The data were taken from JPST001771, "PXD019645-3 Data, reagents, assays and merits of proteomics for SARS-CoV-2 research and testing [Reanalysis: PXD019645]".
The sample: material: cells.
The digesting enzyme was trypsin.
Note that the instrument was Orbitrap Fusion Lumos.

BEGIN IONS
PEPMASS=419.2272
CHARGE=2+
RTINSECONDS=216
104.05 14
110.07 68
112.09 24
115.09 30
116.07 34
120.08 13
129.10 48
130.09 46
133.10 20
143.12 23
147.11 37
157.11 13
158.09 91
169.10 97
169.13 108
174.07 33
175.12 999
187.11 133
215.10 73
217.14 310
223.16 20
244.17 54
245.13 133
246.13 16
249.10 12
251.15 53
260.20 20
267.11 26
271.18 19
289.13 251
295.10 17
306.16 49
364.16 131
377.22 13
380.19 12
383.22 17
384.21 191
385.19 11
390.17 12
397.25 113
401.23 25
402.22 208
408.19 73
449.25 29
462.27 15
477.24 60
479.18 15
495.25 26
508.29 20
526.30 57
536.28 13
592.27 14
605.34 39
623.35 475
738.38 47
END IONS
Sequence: VDPEHLK [almost certain, 99%]
Theoretical neutral mass: 836.4392 Da | Mass error: +0.8 ppm | Explained intensity: 31% | Bonds covered: 6 of 6 | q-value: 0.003
Matched peaks:
- 147.11: y1
- 260.20: y2
- 397.25: y3
- 526.30: y4
- 623.35: y5
- 738.38: y6
- 215.10: b2
- 129.10: y1-H2O
- 130.09: y1-NH3
- 508.29: y4-H2O
- 605.34: y5-H2O
- 187.11: a2
- 364.16: internal-PEH
- 380.19: internal-EHL
- 477.24: internal-PEHL
- 479.18: internal-DPEH
- 110.07: imm(H)